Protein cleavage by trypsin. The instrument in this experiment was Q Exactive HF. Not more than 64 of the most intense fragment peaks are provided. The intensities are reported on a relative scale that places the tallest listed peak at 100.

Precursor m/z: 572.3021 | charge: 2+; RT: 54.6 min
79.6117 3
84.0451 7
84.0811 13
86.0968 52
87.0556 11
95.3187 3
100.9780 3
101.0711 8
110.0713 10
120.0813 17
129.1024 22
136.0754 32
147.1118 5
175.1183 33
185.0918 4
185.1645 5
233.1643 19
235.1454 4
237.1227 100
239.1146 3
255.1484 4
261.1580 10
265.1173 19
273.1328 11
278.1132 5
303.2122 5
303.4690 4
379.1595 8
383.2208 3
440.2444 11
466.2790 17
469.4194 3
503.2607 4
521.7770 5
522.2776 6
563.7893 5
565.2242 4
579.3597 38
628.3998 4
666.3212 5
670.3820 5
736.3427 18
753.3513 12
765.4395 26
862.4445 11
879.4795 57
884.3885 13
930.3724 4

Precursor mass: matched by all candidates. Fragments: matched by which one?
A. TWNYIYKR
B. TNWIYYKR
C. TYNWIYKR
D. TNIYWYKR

Option C, TYNWIYKR.

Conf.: 99%
Annotated peaks:
237.12 → a2
879.48 → y6
86.10 → imm(L/I)
579.36 → y4
175.12 → y1
136.08 → imm(Y)
765.44 → y5
265.12 → b2
466.28 → y3
84.08 → imm(K-17)
440.24 → y6(2+)
87.06 → imm(N)
379.16 → b3
522.28 → y7(2+) 13C
521.78 → y7(2+)
303.21 → y2
278.11 → YN internal
563.79 → precursor-17(2+)
383.22 → y5(2+)